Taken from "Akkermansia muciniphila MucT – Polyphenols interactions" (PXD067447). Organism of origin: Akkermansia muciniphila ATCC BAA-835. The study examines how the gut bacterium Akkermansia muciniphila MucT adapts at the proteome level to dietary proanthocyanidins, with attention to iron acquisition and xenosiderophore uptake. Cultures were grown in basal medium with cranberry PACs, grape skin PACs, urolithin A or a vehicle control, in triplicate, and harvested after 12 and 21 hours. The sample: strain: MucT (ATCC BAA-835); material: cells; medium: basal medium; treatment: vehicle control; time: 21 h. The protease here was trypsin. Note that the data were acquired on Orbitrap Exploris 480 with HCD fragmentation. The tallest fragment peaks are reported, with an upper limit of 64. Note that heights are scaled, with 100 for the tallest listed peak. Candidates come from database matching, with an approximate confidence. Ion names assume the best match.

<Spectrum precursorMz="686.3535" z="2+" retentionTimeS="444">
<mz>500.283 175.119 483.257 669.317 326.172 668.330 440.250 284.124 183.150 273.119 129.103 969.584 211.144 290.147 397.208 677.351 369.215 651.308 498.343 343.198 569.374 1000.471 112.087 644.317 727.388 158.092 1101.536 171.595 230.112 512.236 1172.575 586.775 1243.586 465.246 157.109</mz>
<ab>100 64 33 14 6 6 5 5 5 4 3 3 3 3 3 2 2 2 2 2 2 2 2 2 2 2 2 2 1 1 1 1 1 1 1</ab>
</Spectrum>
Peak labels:
- 175.119: y1
- 727.388: y7
- 1000.471: y10
- 1101.536: y11
- 1172.575: y12
- 586.775: y12²⁺
- 1243.586: y13
- 157.109: y1-H2O
- 158.092: y1-NH3
- 677.351: p-H2O²⁺
- 230.112: internal ATG
- 112.087: imm(R-NH3)
Proposed sequence: KAATGTDGLHSASR
Posterior probability: 90%
Modifications: none; Formula: C55H94N20O21; Precursor error: +1.6 ppm; Backbone bonds with an ion: 6 of 13; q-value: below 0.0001; Taxon: Akkermansia muciniphila